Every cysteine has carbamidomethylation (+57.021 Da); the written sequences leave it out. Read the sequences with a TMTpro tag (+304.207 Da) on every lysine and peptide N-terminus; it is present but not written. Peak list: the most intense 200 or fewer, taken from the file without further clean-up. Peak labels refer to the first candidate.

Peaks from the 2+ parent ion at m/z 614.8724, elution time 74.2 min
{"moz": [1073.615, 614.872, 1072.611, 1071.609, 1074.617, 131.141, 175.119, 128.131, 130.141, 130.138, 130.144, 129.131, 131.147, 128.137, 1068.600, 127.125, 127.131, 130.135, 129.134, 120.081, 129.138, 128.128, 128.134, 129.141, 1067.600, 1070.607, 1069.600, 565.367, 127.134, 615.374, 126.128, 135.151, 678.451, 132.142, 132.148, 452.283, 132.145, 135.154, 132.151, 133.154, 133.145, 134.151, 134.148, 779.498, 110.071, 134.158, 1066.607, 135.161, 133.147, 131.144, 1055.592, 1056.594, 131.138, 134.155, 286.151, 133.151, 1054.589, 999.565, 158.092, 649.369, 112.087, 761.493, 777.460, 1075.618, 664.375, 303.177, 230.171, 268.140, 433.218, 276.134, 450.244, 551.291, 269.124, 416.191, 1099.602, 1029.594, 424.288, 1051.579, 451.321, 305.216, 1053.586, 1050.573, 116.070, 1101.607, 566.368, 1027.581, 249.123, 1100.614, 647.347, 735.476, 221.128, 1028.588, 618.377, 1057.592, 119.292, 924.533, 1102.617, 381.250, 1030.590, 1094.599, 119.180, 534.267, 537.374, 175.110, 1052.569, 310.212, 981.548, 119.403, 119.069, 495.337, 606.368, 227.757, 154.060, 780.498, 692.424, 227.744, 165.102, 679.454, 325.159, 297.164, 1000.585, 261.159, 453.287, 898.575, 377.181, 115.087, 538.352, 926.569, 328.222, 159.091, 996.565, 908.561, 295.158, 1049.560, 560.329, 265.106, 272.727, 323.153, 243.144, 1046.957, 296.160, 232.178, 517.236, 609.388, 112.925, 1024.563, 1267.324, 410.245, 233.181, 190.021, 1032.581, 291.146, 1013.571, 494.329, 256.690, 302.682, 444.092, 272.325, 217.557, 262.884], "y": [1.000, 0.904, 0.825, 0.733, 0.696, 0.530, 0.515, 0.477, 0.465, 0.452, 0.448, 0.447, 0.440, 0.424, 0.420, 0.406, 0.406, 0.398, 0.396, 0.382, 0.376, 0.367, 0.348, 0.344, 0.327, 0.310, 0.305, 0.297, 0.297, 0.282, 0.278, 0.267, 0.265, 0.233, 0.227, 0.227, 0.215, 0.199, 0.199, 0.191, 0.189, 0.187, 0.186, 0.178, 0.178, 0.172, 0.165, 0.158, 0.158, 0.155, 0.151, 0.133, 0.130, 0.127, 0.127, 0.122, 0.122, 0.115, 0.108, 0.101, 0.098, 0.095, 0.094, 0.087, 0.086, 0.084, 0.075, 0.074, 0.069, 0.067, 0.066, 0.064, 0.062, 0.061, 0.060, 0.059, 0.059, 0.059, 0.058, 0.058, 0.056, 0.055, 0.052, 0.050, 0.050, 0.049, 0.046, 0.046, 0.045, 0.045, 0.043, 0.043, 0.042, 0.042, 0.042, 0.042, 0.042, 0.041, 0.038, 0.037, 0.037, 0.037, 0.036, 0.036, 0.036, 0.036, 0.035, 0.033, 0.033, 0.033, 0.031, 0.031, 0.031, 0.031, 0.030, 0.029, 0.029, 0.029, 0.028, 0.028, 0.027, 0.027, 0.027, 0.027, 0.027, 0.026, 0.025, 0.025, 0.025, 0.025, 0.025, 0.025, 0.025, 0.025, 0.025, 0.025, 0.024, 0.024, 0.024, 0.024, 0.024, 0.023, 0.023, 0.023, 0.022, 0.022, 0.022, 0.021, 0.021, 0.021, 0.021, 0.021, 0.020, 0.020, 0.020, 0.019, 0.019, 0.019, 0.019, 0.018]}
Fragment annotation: {"175.119": "y1", "303.177": "y2", "450.244": "y3", "551.291": "y4", "664.375": "y5", "777.460": "y6", "452.283": "b1", "565.367": "b2", "678.451": "b3", "779.498": "b4", "926.569": "b5", "158.092": "y1-NH3", "286.151": "y2-NH3", "433.218": "y3-NH3", "534.267": "y4-NH3", "647.347": "y5-NH3", "761.493": "b4-H2O", "908.561": "b5-H2O", "424.288": "a1", "537.374": "a2", "898.575": "a5", "614.872": "prec++", "310.212": "internal-LLT-H2O", "328.222": "internal-LLT", "377.181": "internal-TFQ", "112.087": "immonium R-NH3", "120.081": "immonium F", "305.216": "cleaved tag", "126.128": "reporter ion", "127.125": "reporter ion", "127.131": "reporter ion", "127.134": "reporter ion", "128.128": "reporter ion", "128.131": "reporter ion", "128.134": "reporter ion", "128.137": "reporter ion", "129.131": "reporter ion", "129.134": "reporter ion", "129.138": "reporter ion", "129.141": "reporter ion", "130.135": "reporter ion", "130.138": "reporter ion", "130.141": "reporter ion", "130.144": "reporter ion", "131.138": "reporter ion", "131.141": "reporter ion", "131.144": "reporter ion", "131.147": "reporter ion", "132.142": "reporter ion", "132.145": "reporter ion", "132.148": "reporter ion", "132.151": "reporter ion", "133.145": "reporter ion", "133.147": "reporter ion", "133.151": "reporter ion", "133.154": "reporter ion", "134.148": "reporter ion", "134.151": "reporter ion", "134.155": "reporter ion", "134.158": "reporter ion", "135.151": "reporter ion", "135.154": "reporter ion", "135.161": "reporter ion", "453.287": "b1 13C", "566.368": "b2 13C", "615.374": "prec++ 13C", "679.454": "b3 13C", "780.498": "b4 13C"}
Assignment: FLLTFQR (99%)
Mods: only the fixed ones | Precursor error: +0.2 ppm | Share of listed intensity explained: 64% | Cleavages seen: 6 of 6 | From protein: Adenylate cyclase type 6 (ADCY6, O43306) | Location: 648-654 | Residues whose order the peaks leave open: none

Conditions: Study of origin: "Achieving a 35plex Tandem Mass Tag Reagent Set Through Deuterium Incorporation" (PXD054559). Source organism: Homo sapiens. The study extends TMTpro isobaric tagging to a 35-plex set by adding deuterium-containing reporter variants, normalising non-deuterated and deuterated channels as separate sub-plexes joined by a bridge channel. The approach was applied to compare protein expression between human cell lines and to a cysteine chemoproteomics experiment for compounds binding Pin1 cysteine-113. Sample details: material: cells. Enzymatic digestion was performed using trypsin. Fragmentation = HCD.